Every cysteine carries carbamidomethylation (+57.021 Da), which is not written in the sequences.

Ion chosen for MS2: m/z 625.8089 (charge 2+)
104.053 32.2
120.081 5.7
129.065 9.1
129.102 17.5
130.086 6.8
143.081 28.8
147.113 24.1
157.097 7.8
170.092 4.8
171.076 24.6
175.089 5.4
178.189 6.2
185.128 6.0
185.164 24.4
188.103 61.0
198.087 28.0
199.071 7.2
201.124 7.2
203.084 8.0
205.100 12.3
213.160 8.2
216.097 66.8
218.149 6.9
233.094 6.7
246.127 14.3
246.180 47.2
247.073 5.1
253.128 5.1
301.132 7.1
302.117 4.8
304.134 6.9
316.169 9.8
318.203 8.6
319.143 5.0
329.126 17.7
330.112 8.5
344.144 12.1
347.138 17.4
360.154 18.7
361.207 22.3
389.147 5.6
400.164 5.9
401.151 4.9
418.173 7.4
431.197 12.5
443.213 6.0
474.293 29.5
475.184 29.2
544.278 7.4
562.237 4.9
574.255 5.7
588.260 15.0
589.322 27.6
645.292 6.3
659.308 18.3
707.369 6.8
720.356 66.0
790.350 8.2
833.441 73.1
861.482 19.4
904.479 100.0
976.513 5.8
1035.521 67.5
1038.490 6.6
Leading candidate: NTMALMDLDVK
Estimated confidence: secure
Formula: C52H91N13O18S2; Mass error: -1.1 ppm; Explained intensity: 74%; Cleavages seen: 9 of 10; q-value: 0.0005; Order not fixed by the main ion series: N1-T2
Assignments: 104.053 imm. M, 129.102 y1-H2O, 130.086 y1-NH3, 147.113 y1, 175.089 internal MA-CO, 185.128 internal AL, 188.103 a2, 198.087 b2-H2O, 199.071 b2-NH3, 203.084 internal MA, 205.100 internal TM-CO, 216.097 b2, 233.094 internal TM, 246.180 y2, 247.073 internal MD, 304.134 internal TMA, 316.169 internal MAL, 319.143 a3, 329.126 b3-H2O, 330.112 b3-NH3, 344.144 internal DLD, 347.138 b3, 361.207 y3, 400.164 b4-H2O, 401.151 b4-NH3, 418.173 b4, 431.197 internal ALMD, 443.213 internal DLDV, 474.293 y4, 475.184 internal MDLD, 589.322 y5, 720.356 y6, 833.441 y7, 904.479 y8, 1035.521 y9

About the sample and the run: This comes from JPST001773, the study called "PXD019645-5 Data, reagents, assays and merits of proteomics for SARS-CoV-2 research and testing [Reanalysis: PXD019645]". Protease for the digest: trypsin. Spectrometer: Orbitrap Fusion Lumos.